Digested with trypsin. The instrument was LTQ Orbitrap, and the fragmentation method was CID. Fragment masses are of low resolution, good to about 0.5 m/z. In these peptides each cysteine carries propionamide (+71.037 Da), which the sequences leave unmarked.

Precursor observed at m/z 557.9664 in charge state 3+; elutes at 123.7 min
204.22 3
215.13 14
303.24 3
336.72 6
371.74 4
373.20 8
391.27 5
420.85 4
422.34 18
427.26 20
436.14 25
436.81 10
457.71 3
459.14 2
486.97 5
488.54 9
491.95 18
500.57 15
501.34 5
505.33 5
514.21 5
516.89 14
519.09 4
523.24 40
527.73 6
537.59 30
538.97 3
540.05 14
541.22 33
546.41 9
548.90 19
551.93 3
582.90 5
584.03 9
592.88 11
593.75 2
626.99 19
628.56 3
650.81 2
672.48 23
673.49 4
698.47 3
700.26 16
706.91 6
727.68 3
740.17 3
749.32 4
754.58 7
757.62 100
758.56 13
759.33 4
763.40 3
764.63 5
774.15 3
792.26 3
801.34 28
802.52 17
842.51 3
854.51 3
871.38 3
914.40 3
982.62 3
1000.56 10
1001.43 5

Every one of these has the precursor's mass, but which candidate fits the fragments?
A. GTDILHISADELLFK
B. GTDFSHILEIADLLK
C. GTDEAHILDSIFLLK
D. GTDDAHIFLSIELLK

Option B. b and y ion matches: 6 for A, 21 for B, 6 for C and 6 for D.

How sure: near certain, 99%
Fragment annotation: 427.26 [b(8)-18(2+)] | 436.14 [b(8)(2+)] | 488.54 [y(4)] | 491.95 [b(9)-18(2+)] | 582.90 [y(10)(2+)] | 584.03 [b(11)-18(2+)] | 592.88 [b(11)(2+)] | 672.48 [y(6)] | 673.49 [y(6) isotope] | 700.26 [y(12)(2+)] | 706.91 [b(13)(2+)] | 757.62 [y(13)(2+)] | 801.34 [y(7)] | 802.52 [y(7) isotope] | 871.38 [b(8)] | 1000.56 [b(9)] | 1001.43 [b(9) isotope]